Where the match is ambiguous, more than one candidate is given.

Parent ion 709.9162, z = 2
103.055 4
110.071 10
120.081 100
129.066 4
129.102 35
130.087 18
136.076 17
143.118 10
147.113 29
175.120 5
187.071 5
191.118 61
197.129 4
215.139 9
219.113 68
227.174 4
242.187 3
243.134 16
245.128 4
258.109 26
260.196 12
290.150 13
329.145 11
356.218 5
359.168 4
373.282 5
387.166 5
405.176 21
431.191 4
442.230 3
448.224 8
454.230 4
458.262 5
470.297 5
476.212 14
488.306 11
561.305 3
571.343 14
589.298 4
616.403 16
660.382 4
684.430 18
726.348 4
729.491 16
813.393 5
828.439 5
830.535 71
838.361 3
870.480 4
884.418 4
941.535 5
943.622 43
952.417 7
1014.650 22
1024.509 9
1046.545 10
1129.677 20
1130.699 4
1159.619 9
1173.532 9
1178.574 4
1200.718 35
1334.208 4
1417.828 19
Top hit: FAADAITLKDIIK [secure, 99%]
Mods: none; Matched intensity: 76%; Bonds covered: 11 of 12; Source protein: Transaldolase (BJF96_g5255, A0A444RSW9); Residues: 307-319; Species: Verticillium dahliae; Measured neutral mass: 1417.818 Da
Fragment matches:
103.055 4 n/a
110.071 10 n/a
120.081 100 imm F
129.066 4 n/a
129.102 35 y1-H2O
130.087 18 y1-NH3
136.076 17 n/a
143.118 10 n/a
147.113 29 y1
175.120 5 n/a
187.071 5 internal AD
191.118 61 a2
197.129 4 internal IT-H2O
215.139 9 internal IT
219.113 68 b2
227.174 4 internal II
242.187 3 y2-H2O
243.134 16 n/a
245.128 4 n/a
258.109 26 internal AAD
260.196 12 y2
290.150 13 b3
329.145 11 internal AADA
356.218 5 n/a
359.168 4 n/a
373.282 5 y3
387.166 5 b4-H2O
405.176 21 b4
431.191 4 n/a
442.230 3 n/a
448.224 8 n/a
454.230 4 n/a
458.262 5 internal TLKD
470.297 5 y4-H2O
476.212 14 b5
488.306 11 y4
561.305 3 a6
571.343 14 n/a
589.298 4 b6
616.403 16 y5
660.382 4 n/a
684.430 18 n/a
726.348 4 n/a
729.491 16 y6
813.393 5 n/a
828.439 5 n/a
830.535 71 y7
838.361 3 n/a
870.480 4 n/a
884.418 4 n/a
941.535 5 n/a
943.622 43 y8
952.417 7 n/a
1014.650 22 y9
1024.509 9 n/a
1046.545 10 b10
1129.677 20 y10
1130.699 4 n/a
1159.619 9 b11
1173.532 9 n/a
1178.574 4 n/a
1200.718 35 y11
1334.208 4 n/a
1417.828 19 n/a

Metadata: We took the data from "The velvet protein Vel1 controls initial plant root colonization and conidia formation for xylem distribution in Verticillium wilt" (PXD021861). Sampled organism(s): Verticillium dahliae JR2. Cleavage enzyme: trypsin. Instrument | Q Exactive HF. These are deconvoluted peaks, so an ion of higher charge, the precursor included, can appear at its 1+ m/z.